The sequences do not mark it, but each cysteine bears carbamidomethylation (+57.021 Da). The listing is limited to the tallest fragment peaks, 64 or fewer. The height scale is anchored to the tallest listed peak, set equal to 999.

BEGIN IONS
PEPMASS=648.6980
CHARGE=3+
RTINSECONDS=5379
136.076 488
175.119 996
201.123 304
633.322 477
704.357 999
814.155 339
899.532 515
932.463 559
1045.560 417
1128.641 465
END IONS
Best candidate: RTLVAGSTILDLALDETR
Conf.: 90%
Next best: nothing close
Molecular formula: C83H146N24O29
Calculated monoisotopic mass: 1943.0688 Da
Explained intensity: 71%
Backbone bonds with an ion: 5 of 17
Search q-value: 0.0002
Residues whose order the peaks leave open: R1-I9, D11-L12, L14-T17
Peak identities: 704.357 y(6) | 175.119 y(1) | 932.463 y(8) | 899.532 b(9) | 633.322 y(5) | 1045.560 y(9)

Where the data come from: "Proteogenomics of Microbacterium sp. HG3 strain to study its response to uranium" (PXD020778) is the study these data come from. The sample under study is from Microbacterium sp. Experimental condition: strain: HG3. The peptides result from digestion with trypsin. The spectra were recorded on Q Exactive HF.